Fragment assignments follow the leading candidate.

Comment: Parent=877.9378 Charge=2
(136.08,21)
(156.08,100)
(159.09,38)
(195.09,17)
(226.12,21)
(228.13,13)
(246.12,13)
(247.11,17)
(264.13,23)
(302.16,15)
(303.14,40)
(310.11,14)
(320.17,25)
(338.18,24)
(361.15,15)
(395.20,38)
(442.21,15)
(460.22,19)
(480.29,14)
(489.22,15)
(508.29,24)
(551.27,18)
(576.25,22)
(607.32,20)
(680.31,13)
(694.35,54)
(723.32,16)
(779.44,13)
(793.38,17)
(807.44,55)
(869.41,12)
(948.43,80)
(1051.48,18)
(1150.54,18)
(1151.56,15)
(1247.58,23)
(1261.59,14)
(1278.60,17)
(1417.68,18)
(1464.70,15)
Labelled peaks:
  156.08 y1 +H
  303.14 y2 +F
  489.22 y3 +W
  576.25 y4 +S
  723.32 y5 +F
  948.43 y7 +PQ
  1247.58 y10 +GEI
  1417.68 y12 +GL
  338.18 b3 +LSH
  395.20 b4 +G
  508.29 b5 +L
  694.35 b7 +GE
  807.44 b8 +I
  320.17 b3-H2O
  480.29 a5
  779.44 a8
  195.09 internal HG
  226.12 internal PQ
  228.13 internal GLG
  460.22 internal PQFS
  159.09 immonium W
Proposed peptides:
  LSHGLGEIPQFSWFH, probability 99%
PTMs: none
Error: +1.9 ppm
Share of listed intensity explained: 68%
Cleavages seen: 10 of 14
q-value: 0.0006
From protein: Larval serum protein 1 alpha chain (Lsp1alpha, P11995)
Position in protein: 370-384
Residues the ladder does not order: L1-H3, G6-E7, P9-Q10

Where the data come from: The sample under study is from Drosophila melanogaster. Conditions of this sample: material: larval hemolymph; genotype: fat body Mgat2-V5-TurboID (Golgi-targeted); treatment: wing disc ablation. The digestion used trypsin. Setup: Q Exactive, HCD.